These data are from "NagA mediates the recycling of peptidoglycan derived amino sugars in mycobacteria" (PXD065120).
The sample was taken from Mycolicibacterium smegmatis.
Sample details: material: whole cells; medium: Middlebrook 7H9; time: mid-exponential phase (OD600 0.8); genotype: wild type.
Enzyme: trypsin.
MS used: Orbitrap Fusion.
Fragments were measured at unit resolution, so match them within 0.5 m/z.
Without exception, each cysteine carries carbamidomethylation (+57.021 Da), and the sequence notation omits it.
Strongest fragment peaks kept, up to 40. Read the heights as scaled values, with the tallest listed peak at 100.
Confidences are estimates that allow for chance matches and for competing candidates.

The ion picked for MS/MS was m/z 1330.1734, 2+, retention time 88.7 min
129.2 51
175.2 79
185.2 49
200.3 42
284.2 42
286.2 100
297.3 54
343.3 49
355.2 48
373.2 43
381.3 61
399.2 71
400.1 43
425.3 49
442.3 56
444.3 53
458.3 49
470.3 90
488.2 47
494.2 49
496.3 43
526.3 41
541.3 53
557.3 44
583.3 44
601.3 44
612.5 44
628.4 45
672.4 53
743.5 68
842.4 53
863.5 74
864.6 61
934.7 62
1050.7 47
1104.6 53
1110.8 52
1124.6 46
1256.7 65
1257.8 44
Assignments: {"y3": 381.3, "y4": 494.2, "y12": 1256.7, "b3": 286.2, "b4": 399.2, "b5": 470.3, "b6": 601.3, "b7": 672.4, "b9": 842.4, "y1-H2O": 129.2, "y2-H2O": 200.3, "b6-H2O": 583.3, "a5": 442.3, "y15²⁺ or b8": 743.5, "y12 13C": 1257.8}
Potential peptides:
1. DLGLAMAAVSSTGASAPLGSHAAEIYAK: fairly confident
Calculated monoisotopic mass: 2658.3323 Da
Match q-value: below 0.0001
From protein: 3-hydroxyisobutyrate dehydrogenase (mmsB, A0QSJ0)
Residues: 244-271
Order not shown by the fragments: D1-G3, A8-V9, S10-A16, P17-E24, Y26-K28